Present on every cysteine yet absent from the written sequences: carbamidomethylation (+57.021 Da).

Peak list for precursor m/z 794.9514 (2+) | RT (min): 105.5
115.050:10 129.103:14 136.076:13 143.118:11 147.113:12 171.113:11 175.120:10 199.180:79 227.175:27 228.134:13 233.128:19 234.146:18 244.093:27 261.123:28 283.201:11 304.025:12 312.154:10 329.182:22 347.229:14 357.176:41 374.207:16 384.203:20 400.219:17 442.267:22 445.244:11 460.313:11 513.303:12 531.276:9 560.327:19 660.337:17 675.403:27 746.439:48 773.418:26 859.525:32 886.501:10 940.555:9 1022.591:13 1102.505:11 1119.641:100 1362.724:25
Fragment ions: y1 147.11, y2 234.15, y3 347.23, y4 460.31, y6 675.40, y7 746.44, y8 859.53, y9 1022.59, y10 1119.64, y10++ 560.33, y13 1362.72, b2 227.18, y1-H2O 129.10, a2 199.18, internal GG 115.05, internal LG-CO 143.12, internal LG 171.11, internal LGG 228.13, internal PY-CO 233.13, internal GGE 244.09, internal PY 261.12, internal SQI 329.18, internal LGGE 357.18, internal PYI 374.21, internal IASQ 400.22, internal SQII 442.27, internal PYIA 445.24, internal PYIASQ 660.34, Y immonium 136.08
Possible peptides:
#1 LLGGEPYIASQIISK (0.99)
Modifications: none
Monoisotopic mass: 1587.8872 Da
Share of listed intensity explained: 84%
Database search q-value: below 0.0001
Source protein: Methyl-accepting chemotaxis protein (HCBAA847_0051, A0AAI8MKM9)
Organism: Helicobacter cinaedi
Residues whose order the peaks leave open: G3-E5, S10-Q11

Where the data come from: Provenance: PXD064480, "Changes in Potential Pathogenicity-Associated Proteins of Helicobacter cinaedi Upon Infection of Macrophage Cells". Origin (species): Helicobacter cinaedi CCUG 18818 = ATCC BAA-847. Experimental condition: strain: ATCC BAA-847. Protease for the digest: trypsin. Source instrument: Q Exactive HF.